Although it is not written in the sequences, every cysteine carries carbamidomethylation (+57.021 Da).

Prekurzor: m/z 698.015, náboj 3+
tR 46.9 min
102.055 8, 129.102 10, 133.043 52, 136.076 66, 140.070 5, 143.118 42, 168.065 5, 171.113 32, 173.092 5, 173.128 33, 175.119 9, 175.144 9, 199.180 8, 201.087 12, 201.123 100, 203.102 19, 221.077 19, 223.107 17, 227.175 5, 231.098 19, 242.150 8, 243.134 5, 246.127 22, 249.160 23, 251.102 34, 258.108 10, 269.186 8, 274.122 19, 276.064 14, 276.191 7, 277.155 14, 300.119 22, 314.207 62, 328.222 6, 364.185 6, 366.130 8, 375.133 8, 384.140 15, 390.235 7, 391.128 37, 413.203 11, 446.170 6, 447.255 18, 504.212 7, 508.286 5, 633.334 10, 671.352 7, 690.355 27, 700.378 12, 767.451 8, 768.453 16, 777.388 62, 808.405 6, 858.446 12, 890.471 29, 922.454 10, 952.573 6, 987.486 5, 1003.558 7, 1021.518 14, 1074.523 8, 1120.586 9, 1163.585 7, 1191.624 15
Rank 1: AVAEGVCDVAVVNHYYVAR
Estimated probability: 0.99
Alternative assignments: n/a
PTMs: only the fixed ones
Monoisotopic mass: 2091.0208 Da
Matched intensity: 25%
Protein: Iron transport system substrate-binding protein (Synpcc7942_1409, Q31ND0)
Residues: 211-229
Stretches of unproven order: A1-V2, E4-V9, Y16-A18
Explained peaks:
| m/z | ion |
|---|---|
| 136.076 | immonium Y |
| 133.043 | immonium C(cam) |
| 143.118 | a2 |
| 171.113 | b2 |
| 1191.624 | y10 |
| 1021.518 | y8 |
| 922.454 | y7 |
| 175.119 | y1 |
| 1120.586 | y9 |
| 242.150 | b3 |
| 102.055 | immonium E |
| 671.352 | y5 |
| 808.405 | y6 |
| 508.286 | y4 |

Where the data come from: Species of origin: Synechococcus elongatus PCC 7942 = FACHB-805. Recorded for this sample: strain: PCC 7942; material: isolated thylakoid membranes; genotype: wild type; medium: BG11; treatment: growth light (40 µmol photons m-2 s-1); time: 14 days. Proteolysis: trypsin. The data come from Q Exactive.